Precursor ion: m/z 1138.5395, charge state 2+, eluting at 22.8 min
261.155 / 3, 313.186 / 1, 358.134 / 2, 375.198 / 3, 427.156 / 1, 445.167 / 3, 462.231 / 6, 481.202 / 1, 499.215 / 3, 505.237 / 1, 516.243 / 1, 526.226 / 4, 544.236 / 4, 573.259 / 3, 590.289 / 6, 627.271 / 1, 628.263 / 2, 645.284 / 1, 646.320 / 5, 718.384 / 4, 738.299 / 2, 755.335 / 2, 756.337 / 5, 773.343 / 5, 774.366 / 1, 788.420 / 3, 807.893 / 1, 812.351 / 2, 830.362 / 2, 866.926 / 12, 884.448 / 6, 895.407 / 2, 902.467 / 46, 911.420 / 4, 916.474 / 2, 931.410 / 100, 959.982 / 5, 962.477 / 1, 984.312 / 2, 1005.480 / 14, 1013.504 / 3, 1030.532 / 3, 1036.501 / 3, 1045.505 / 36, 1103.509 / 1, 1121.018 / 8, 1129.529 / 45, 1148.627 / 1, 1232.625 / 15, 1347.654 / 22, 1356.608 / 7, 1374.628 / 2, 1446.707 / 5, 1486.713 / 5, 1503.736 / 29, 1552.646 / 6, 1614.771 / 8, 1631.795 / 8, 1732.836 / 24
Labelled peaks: y2+ +NK at 261.155; y3+ +N at 375.198; y4+ +S at 462.231; y5+ +Q at 590.289; y6+ +K at 718.384; y8+ +PS at 902.467; y9+ +Q at 1030.532; y11+ +TT at 1232.625; y12+ +D at 1347.654; y13+ +V at 1446.707; y14+ +G at 1503.736; y15+ +Q at 1631.795; y16+ +T at 1732.836; y16++ at 866.926; y18++ +SV at 959.982; y20++ +GN at 1045.505; b4+ at 358.134; b5+ +S at 445.167; b6+ +V at 544.236; b7+ +T at 645.284; b8+ +Q at 773.343; b9+ +G at 830.362; y5-NH3+ at 573.259; y9-NH3+ at 1013.504; y14-NH3+ at 1486.713; y15-NH3+ at 1614.771; y15-NH3++ at 807.893; y20-H2O++ at 1036.501; b5-H2O+ at 427.156; b6-H2O+ at 526.226; b7-H2O+ at 627.271; b7-NH3+ at 628.263; b8-H2O+ at 755.335; b9-H2O+ at 812.351; b10-H2O+ at 911.420; b14-H2O+ at 1356.608; a6+ at 516.243; p-H2O++ at 1129.529; internal-PSK at 313.186
Call: ADGNSVTQGVDTTQPSKQSNNK (almost certain)
Modifications: none | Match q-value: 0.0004 | Measured neutral mass: 2275.064 Da

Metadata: The biological material was derived from Arabidopsis thaliana. The digesting enzyme was trypsin.